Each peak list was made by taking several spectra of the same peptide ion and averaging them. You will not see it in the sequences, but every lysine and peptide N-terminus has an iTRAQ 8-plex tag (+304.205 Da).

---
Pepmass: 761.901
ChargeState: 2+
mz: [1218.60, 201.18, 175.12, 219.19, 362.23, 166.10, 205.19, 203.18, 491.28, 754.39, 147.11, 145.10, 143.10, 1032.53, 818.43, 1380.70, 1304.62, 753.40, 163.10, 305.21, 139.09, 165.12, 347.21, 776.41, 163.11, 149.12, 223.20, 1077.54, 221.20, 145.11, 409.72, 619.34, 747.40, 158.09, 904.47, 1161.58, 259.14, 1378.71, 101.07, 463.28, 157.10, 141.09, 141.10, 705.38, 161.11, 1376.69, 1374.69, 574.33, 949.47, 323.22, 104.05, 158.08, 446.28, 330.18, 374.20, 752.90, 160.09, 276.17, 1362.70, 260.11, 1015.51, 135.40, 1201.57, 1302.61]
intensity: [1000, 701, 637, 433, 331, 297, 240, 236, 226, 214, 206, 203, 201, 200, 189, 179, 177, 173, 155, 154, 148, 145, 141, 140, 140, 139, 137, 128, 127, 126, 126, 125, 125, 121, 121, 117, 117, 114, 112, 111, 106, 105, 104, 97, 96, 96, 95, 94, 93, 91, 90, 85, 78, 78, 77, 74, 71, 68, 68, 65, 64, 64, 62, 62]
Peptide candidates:
- GEQQAMQVATR	confident, 99%
Modifications: only the fixed ones
Calculated mass: 1521.7876 Da
Bond coverage: 10 of 10
Species: Escherichia coli
Fragment assignments: 101.07 = imm(Q) | 104.05 = imm(M) | 158.09 = y(1)-NH3 | 175.12 = y(1) | 259.14 = y(2)-NH3 | 276.17 = y(2) | 305.21 = intact tag | 330.18 = y(3)-NH3 | 347.21 = y(3) | 362.23 = b(1) | 446.28 = y(4) | 463.28 = a(2) | 491.28 = b(2) | 574.33 = y(5) | 619.34 = b(3) | 705.38 = y(6) | 747.40 = b(4) | 752.90 = prec-H2O^2 | 753.40 = prec-NH3^2 | 776.41 = y(7) | 818.43 = b(5) | 904.47 = y(8) | 949.47 = b(6) | 1015.51 = y(9)-NH3 | 1032.53 = y(9) | 1077.54 = b(7) | 1161.58 = y(10)

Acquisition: Sample: Escherichia coli. Spectra were acquired by HCD fragmentation.